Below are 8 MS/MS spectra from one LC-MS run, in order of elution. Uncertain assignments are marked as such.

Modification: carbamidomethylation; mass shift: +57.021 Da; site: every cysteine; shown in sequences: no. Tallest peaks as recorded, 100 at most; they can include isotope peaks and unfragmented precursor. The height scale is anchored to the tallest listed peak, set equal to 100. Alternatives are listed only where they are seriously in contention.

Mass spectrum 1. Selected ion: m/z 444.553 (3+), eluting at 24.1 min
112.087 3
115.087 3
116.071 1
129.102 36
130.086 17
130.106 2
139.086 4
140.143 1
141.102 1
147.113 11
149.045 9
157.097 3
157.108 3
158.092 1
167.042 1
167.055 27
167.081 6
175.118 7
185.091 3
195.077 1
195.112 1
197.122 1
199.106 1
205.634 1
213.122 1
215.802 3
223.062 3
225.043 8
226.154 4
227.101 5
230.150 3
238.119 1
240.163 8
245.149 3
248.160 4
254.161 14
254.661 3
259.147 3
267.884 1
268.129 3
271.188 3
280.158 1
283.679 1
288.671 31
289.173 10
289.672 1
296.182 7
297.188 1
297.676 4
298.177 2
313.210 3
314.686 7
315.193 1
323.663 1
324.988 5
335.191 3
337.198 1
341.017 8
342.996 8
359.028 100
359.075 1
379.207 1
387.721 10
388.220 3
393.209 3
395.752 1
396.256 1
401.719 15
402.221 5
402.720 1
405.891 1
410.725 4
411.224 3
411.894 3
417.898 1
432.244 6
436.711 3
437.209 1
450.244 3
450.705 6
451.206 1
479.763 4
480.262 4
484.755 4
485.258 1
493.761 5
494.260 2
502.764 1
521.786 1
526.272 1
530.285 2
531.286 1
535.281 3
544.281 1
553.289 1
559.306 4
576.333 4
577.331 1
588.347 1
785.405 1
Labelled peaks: y1 +K (147.113), y2 +T (248.160), y3 +S (335.191), y4 +P (432.244), b2 +RR (313.210), b2 2+ (157.108), b3 2+ +P (205.634), b4 2+ +P (254.161), b7 2+ +S(+79.97)PE (450.705), y1-H2O (129.102), y1-NH3 (130.086), y2-H2O (230.150), y2-NH3 2+ (116.071), b2-NH3 (296.182), b3-NH3 2+ (197.122), b5-H3PO4 (576.333), b5-H3PO4 2+ (288.671), b6-H3PO4 2+ (337.198), b7-H3PO4 2+ (401.719), b8-H3PO4 2+ (450.244), b9-H3PO4 2+ (493.761), b10-H3PO4 2+ (544.281), precursor-H3PO4 3+ (411.894), imm. R-NH3 (112.087), y1-H2O M+1 (130.106), b4 2+ M+1 (254.661), b5-H3PO4 2+ M+1 (289.173), b5-H3PO4 2+ M+2 (289.672), b2-NH3 M+1 (297.188), b7-H3PO4 2+ M+1 (402.221), b7-H3PO4 2+ M+2 (402.720), b7 2+ M+1 (451.206), b9-H3PO4 2+ M+1 (494.260), b5-H3PO4 M+1 (577.331)
Proposed sequence: RRPPS(+79.97)PEPSTK
Certainty: very strong
Explained intensity: 40%

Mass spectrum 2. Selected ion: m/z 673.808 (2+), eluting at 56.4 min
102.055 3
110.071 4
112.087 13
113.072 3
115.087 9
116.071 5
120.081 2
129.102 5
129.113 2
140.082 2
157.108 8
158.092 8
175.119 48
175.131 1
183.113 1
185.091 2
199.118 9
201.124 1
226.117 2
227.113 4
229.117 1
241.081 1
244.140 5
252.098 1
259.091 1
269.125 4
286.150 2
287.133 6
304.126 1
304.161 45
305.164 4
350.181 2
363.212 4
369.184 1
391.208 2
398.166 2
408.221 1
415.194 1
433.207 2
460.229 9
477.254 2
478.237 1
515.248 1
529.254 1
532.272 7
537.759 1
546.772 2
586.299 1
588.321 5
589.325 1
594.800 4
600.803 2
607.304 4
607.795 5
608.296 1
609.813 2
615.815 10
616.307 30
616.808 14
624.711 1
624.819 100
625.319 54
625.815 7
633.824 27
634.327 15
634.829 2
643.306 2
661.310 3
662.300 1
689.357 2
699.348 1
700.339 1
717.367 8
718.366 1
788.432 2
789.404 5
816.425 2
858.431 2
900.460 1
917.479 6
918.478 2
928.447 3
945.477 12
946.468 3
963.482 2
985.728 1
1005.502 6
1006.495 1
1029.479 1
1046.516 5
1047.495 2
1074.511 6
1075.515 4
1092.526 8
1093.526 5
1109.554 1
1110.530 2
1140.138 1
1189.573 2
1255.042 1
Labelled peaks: y1 +R (175.119), y2 +E (304.161), y3 +E (433.207), y4 +V (532.272), y5 +E (661.310), y6 +K (789.404), b2 +RS (244.140), b3 +F (391.208), y1-H2O (157.108), y1-NH3 (158.092), y2-H2O (286.150), y2-NH3 (287.133), y3-H2O (415.194), y4-NH3 (515.248), y5-H2O (643.306), y7-H3PO4 (858.431), y8-H3PO4 (1005.502), y9-H3PO4 (1092.526), y9-H3PO4 2+ (546.772), b2-NH3 (227.113), b4-H3PO4 (460.229), b5-H3PO4 (588.321), b6-H3PO4 (717.367), b8-H3PO4 (945.477), b9-H3PO4 (1074.511), b9-H3PO4 2+ (537.759), a1 (129.113), a3 (363.212), precursor-H3PO4 2+ (624.819), internal-EV-CO (201.124), internal-EV (229.117), internal-EE-H2O (241.081), internal-EE (259.091), imm. E (102.055), imm. R-NH3 (112.087), imm. F (120.081), y2 M+1 (305.164), b5-H3PO4 M+1 (589.325), precursor-H3PO4 2+ M+1 (625.319), precursor-H3PO4 2+ M+2 (625.815), b6-H3PO4 M+1 (718.366), b9-H3PO4 M+1 (1075.515), y9-H3PO4 M+1 (1093.526)
Proposed sequence: RSFS(+79.97)KEVEER
Certainty: very strong
Explained intensity: 65%
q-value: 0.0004

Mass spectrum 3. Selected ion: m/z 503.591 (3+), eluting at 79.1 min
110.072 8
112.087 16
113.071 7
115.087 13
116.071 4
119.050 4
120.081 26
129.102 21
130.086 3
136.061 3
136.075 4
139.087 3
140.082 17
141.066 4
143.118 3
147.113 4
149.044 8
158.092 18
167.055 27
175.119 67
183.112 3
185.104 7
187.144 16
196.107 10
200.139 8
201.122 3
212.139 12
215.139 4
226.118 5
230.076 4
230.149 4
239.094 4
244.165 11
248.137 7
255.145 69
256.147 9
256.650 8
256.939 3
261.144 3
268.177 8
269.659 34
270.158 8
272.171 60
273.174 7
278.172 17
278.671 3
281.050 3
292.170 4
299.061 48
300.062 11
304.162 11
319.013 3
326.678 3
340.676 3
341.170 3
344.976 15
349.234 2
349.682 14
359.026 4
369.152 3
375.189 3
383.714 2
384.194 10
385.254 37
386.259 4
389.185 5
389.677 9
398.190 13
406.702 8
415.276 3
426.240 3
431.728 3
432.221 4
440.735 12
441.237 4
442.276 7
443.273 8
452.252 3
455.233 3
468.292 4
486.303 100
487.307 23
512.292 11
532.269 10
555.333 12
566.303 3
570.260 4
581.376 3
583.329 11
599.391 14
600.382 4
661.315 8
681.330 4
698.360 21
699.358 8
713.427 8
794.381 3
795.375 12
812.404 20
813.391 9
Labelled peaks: y1 +R (175.119), y2 +P (272.171), y3 +L (385.254), y4 +T (486.303), y5 +L (599.391), y6 +N (713.427), b4 (443.273), y1-NH3 (158.092), y2-NH3 (255.145), y4-H2O (468.292), y5-H2O (581.376), b2-NH3 (268.177), b4-NH3 (426.240), b5-H3PO4 (512.292), b6-H3PO4 (583.329), b6-H3PO4 2+ (292.170), b7-H3PO4 (698.360), b7-H3PO4 2+ (349.682), b8-H3PO4 (812.404), b8-H3PO4 2+ (406.702), a4 (415.276), internal-LT-CO (187.144), internal-LT (215.139), internal-DN (230.076), imm. R-NH3 (112.087), y2-NH3 M+1 (256.147), y2 M+1 (273.174), y3 M+1 (386.259), y4 M+1 (487.307), b7-H3PO4 M+1 (699.358)
Proposed sequence: KRSAS(+79.97)ADNLTLPR
Certainty: strong
Explained intensity: 51%
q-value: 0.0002

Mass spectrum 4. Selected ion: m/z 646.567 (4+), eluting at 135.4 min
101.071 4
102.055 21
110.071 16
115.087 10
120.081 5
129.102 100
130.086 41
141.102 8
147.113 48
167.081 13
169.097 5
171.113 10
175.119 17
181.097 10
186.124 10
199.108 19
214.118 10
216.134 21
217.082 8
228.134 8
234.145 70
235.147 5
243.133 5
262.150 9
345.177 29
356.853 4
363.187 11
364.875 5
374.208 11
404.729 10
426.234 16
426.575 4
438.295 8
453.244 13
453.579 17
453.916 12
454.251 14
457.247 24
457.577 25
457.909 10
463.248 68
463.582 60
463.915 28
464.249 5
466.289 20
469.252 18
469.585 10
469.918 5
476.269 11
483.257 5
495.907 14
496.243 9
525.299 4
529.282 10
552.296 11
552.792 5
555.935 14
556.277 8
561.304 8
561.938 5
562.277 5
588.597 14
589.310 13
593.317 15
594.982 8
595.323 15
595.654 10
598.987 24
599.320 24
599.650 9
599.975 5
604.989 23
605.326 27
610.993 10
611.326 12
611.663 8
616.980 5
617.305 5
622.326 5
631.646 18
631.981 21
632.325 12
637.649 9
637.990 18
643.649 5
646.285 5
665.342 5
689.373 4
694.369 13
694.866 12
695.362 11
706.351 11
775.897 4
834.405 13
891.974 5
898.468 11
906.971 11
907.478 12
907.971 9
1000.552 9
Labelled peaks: y1 +K (147.113), y2 +S (234.145), y3 +E (363.187), y4 +L (476.269), y6 +NV (689.373), y9 +PTI (1000.552), b7 2+ (404.729), y1-H2O (129.102), y1-NH3 (130.086), y2-H2O (216.134), y3-H2O (345.177), b4-NH3 (466.289), b9-NH3 2+ (483.257), b10-NH3 2+ (561.304), internal-PTIN (426.234), internal-PTINV (525.299), imm. E (102.055), y2 M+1 (235.147)
Proposed sequence: RGRLPNNSSRPS(+79.97)T(+79.97)PTINVLESK
Certainty: very weak
Alternatives: RGRLPNNS(+79.97)SRPST(+79.97)PTINVLESK [very weak]; RGRLPNNSS(+79.97)RPST(+79.97)PTINVLESK [very weak]; RGRLPNNS(+79.97)S(+79.97)RPSTPTINVLESK [very weak]

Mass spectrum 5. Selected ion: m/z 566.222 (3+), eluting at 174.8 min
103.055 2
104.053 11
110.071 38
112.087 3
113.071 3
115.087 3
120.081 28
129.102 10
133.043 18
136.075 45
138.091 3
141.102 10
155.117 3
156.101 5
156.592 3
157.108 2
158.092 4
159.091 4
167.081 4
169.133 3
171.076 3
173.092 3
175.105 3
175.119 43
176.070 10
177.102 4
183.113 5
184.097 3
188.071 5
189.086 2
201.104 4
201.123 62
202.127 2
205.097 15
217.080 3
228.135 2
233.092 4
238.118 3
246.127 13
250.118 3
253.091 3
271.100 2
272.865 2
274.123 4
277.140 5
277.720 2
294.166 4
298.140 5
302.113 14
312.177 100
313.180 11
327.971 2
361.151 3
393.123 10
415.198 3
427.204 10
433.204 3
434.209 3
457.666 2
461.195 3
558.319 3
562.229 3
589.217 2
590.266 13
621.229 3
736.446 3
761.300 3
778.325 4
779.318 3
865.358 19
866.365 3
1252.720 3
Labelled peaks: y1 +R (175.119), y2 +H (312.177), y2 2+ (156.592), y3 +D (427.204), y4 +Y (590.266), y6 +GM (778.325), y7 +S (865.358), y1-H2O (157.108), y1-NH3 (158.092), y2-H2O (294.166), y3-H2O 2+ (205.097), y6-NH3 (761.300), b3-H3PO4 (298.140), b5-H3PO4 (621.229), a2 (201.123), internal-CL-CO (246.127), internal-DH (253.091), internal-CL (274.123), internal-CLS (361.151), imm. M (104.053), imm. H (110.071), imm. R-NH3 (112.087), imm. C(cam) (133.043), imm. Y (136.075), a2 M+1 (202.127), y2 M+1 (313.180), y7 M+1 (866.365)
Proposed sequence: DLS(+79.97)YCLSGMYDHR
Certainty: very strong
Explained intensity: 69%
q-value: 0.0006

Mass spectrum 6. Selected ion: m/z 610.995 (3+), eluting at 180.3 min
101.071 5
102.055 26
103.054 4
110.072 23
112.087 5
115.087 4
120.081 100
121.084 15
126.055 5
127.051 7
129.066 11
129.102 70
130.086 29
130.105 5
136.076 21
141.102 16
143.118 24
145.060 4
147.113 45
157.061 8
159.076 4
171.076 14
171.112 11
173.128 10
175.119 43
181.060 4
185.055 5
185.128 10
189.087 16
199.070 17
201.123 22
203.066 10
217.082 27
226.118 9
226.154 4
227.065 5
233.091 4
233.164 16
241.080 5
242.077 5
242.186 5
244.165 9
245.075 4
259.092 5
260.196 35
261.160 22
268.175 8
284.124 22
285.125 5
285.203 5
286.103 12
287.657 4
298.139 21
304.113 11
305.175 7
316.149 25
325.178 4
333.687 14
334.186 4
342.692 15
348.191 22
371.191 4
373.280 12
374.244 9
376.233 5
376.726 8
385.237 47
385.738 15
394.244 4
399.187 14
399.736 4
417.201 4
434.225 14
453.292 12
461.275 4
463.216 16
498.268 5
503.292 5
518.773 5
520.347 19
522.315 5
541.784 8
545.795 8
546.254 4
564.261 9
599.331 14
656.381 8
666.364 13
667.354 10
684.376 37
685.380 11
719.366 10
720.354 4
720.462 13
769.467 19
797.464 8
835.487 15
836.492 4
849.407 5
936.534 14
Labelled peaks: y1 +K (147.113), y2 +L (260.196), y3 +I (373.280), y4 +F (520.347), y6 +SL (720.462), y7 +D (835.487), y8 +T (936.534), b2 +KR (285.203), y1-H2O (129.102), y1-NH3 (130.086), y2-H2O (242.186), b2-NH3 (268.175), b4-H3PO4 (453.292), b7-H3PO4 (684.376), b7-H3PO4 2+ (342.692), b8-H3PO4 (797.464), internal-TDS-H2O (286.103), internal-DSL-H2O (298.139), internal-TDS (304.113), internal-DSL (316.149), internal-SLF (348.191), internal-LFI (374.244), internal-SLFI (461.275), internal-DSLF (463.216), imm. R-NH3 (112.087), imm. F (120.081), imm. F M+1 (121.084), y1-H2O M+1 (130.105), b7-H3PO4 M+1 (685.380), y7 M+1 (836.492)
Proposed sequence: KRVS(+79.97)SSGLTDSLFILK
Certainty: very weak
Alternatives: KRVSSS(+79.97)GLTDSLFILK [very weak]; KRVSS(+79.97)SGLTDSLFILK [very weak]

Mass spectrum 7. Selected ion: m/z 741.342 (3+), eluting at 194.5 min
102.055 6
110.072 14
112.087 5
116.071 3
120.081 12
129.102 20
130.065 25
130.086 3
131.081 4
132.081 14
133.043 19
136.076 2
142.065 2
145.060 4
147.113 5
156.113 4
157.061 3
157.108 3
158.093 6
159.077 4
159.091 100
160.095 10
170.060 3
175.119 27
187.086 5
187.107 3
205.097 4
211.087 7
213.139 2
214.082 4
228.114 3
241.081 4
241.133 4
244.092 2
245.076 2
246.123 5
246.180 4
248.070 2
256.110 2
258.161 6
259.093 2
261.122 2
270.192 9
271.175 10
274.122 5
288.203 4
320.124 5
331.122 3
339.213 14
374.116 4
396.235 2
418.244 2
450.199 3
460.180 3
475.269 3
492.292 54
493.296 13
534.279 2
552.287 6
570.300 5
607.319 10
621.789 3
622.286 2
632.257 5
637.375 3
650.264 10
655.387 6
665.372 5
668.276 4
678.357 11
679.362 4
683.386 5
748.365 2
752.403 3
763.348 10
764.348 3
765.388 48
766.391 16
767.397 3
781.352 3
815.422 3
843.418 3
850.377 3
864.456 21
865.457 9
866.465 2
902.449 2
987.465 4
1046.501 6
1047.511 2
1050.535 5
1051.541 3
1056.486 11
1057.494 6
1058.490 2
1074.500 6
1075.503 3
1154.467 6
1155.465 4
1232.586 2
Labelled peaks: y1 +R (175.119), y2 +L (288.203), y4 +GF (492.292), y5 +D (607.319), y6 +A (678.357), y7 +S (765.388), y8 +V (864.456), y9 +W (1050.535), b2 +RL (270.192), b6 (668.276), b7 +L (781.352), y1-H2O (157.108), y1-NH3 (158.093), y2-NH3 (271.175), y3-NH3 (418.244), y4-NH3 (475.269), y7-NH3 (748.365), b3-H3PO4 (339.213), b4-H3PO4 (396.235), b6-H3PO4 (570.300), b6-H2O (650.264), b7-H3PO4 (683.386), b7-H2O (763.348), b8-H3PO4 (843.418), b10-H3PO4 (987.465), b11-H3PO4 (1074.500), b11-H2O (1154.467), internal-SA-CO (131.081), internal-GS (145.060), internal-SA (159.077), internal-VS (187.107), internal-GF (205.097), internal-ADG (244.092), internal-CS (248.070), internal-LC (274.122), internal-DGF (320.124), internal-SADG (331.122), imm. R-NH3 (112.087), imm. F (120.081), imm. C(cam) (133.043), imm. W (159.091), imm. W M+1 (160.095), y4 M+1 (493.296), y6 M+1 (679.362), b7-H2O M+1 (764.348), y7 M+1 (766.391), y7 M+2 (767.397), y8 M+1 (865.457), y8 M+2 (866.465), y9 M+1 (1051.541), b11-H3PO4 M+1 (1075.503), b11-H2O M+1 (1155.465)
Proposed sequence: RLS(+79.97)GSSLCSGSWVSADGFLR
Certainty: strong
Alternatives: RLSGS(+79.97)SLCSGSWVSADGFLR [very weak]
Explained intensity: 69%
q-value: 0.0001

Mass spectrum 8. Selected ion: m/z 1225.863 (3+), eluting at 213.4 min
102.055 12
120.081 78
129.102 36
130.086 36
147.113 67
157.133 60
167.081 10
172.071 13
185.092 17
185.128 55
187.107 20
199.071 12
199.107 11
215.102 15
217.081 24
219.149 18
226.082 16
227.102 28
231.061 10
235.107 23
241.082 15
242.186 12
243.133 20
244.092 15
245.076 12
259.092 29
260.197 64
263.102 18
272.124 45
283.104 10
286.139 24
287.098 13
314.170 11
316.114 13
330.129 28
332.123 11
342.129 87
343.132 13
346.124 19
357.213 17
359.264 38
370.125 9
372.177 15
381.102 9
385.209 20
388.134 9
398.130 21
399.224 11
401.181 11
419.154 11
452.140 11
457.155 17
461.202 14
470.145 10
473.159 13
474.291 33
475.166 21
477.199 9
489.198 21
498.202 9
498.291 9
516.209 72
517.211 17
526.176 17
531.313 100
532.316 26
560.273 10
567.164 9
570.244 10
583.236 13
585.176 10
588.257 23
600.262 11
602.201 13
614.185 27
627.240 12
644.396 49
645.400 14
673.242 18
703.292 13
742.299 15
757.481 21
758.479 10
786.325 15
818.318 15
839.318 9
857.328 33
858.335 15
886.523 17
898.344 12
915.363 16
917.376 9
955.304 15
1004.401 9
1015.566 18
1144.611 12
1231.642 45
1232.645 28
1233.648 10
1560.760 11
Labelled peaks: y1 +K (147.113), y2 +L (260.197), y3 +V (359.264), y4 +D (474.291), y5 +G (531.313), y6 +L (644.396), y7 +L (757.481), y8 +E (886.523), y9 +E (1015.566), y10 +E (1144.611), y11 +S (1231.642), y14 +DDV (1560.760), b2 +AL (185.128), b3 +E (314.170), b6 +NGD (600.262), b8 +AD (786.325), b9 +E (915.363), y1-H2O (129.102), y1-NH3 (130.086), y2-H2O (242.186), b6-NH3 (583.236), b9-NH3 (898.344), a2 (157.133), internal-GDA (244.092), internal-GDV (272.124), internal-LGD (286.139), internal-NGD (287.098), internal-ADE (316.114), internal-VDD (330.129), internal-DEP (342.129), internal-SEE (346.124), internal-EEE-H2O (370.125), internal-EEL (372.177), internal-LGDV (385.209), internal-EEE (388.134), internal-LLGD (399.224), internal-DPED (457.155), internal-EPSF (461.202), internal-SEEE (475.166), internal-DFVD (477.199), internal-PEDF (489.198), internal-PSFS(+79.97)D (614.185), internal-PEDFVD (703.292), imm. E (102.055), imm. F (120.081), internal-DEP M+1 (343.132), y5 M+1 (532.316), y6 M+1 (645.400), y7 M+1 (758.479), y11 M+1 (1232.645), y11 M+2 (1233.648)
Proposed sequence: ALENGDADEPSFS(+79.97)DPEDFVDDVSEEELLGDVLK
Certainty: weak
Alternatives: ALENGDADEPS(+79.97)FSDPEDFVDDVSEEELLGDVLK [weak]

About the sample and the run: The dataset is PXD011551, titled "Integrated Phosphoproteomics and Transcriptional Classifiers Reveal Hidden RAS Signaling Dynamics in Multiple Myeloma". The sample was taken from Homo sapiens. Experimental condition: health: multiple myeloma; strain: MM.1S; extract: phosphopeptide enrichment (Fe3+-IMAC). Proteins were digested with trypsin. Acquisition: HCD on Q Exactive Plus.